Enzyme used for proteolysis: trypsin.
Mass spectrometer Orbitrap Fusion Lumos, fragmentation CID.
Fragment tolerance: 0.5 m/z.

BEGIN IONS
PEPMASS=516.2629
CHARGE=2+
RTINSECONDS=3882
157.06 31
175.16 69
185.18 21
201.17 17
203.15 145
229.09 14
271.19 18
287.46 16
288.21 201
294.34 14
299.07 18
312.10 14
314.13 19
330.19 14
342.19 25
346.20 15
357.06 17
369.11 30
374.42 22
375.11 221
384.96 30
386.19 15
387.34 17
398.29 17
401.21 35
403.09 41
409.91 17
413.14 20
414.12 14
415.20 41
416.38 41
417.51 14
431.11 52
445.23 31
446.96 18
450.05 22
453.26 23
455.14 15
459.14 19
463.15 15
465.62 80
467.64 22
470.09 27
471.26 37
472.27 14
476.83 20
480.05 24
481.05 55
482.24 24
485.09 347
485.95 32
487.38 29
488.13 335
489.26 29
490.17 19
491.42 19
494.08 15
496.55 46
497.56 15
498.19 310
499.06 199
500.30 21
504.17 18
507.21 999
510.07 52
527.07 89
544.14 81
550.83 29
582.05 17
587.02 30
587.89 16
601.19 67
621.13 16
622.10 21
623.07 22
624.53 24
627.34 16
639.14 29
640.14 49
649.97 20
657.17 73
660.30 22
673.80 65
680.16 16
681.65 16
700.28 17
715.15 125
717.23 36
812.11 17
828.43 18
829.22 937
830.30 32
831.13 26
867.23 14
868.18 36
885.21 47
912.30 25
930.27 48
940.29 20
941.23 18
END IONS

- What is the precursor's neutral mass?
  Neutral mass: 1030.511 Da; formula: (m/z − 1.00728) × 2.

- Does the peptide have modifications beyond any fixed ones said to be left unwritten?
  The answer is yes: N-ethylmaleimide on C7.

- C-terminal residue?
  K (lysine).

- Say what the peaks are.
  {"375.11": "y2", "488.13": "y3", "601.19": "y4", "715.15": "y5", "829.22": "y6", "930.27": "y7", "465.62": "y7 2+", "203.15": "b2", "431.11": "b4", "544.14": "b5", "657.17": "b6", "885.21": "b7", "470.09": "y3-H2O", "912.30": "y7-H2O", "413.14": "b4-H2O", "527.07": "b5-NH3", "639.14": "b6-H2O", "640.14": "b6-NH3", "868.18": "b7-NH3", "507.21": "parent-H2O 2+", "489.26": "y3 iso1", "830.30": "y6 iso1"}

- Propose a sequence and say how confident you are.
  TTNNILC[Nethylmaleimide]K
Estimated probability: 0.99

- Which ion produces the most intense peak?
  m/z 507.21, ion parent-H2O 2+, the whole peptide after loss of water.

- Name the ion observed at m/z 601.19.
  The signal at m/z 601.19 is annotated y4: the last 4 residues (ILCK), charge 1+.

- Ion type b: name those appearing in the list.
  b2, b4, b5, b6 and b7.

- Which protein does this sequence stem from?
  Sucrase-isomaltase, intestinal (Mgam, A0A571BF69), residues 2630 to 2637.